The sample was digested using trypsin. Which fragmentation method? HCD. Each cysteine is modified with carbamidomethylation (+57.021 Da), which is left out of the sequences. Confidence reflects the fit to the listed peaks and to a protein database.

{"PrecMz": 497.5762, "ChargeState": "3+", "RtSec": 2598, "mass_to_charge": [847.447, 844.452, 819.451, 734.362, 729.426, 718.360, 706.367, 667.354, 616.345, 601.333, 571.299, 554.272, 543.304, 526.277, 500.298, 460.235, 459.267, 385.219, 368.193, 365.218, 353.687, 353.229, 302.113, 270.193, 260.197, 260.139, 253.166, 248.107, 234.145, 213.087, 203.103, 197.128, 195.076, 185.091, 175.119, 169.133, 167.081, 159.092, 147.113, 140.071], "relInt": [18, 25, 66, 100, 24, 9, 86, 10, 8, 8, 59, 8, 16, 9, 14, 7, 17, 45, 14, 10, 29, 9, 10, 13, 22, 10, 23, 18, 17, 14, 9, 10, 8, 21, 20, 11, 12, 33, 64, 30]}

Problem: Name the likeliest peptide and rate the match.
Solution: ETETWDIRPESK
Certainty: 0.99
Other possibilities: -

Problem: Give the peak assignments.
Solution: 147.113 -> y1; 159.092 -> immonium W; 203.103 -> a2; 213.087 -> b2-H2O; 234.145 -> y2; 365.218 -> y6++; 385.219 -> internal DIR; 571.299 -> internal WDIR; 616.345 -> y5; 729.426 -> y6; 844.452 -> y7

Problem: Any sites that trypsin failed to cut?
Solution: There are none.

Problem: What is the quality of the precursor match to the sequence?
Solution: Since the calculated m/z is 497.5756, the error works out to +1.3 ppm.

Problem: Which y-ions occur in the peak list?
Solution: y1, y2, y5, y6 and y7.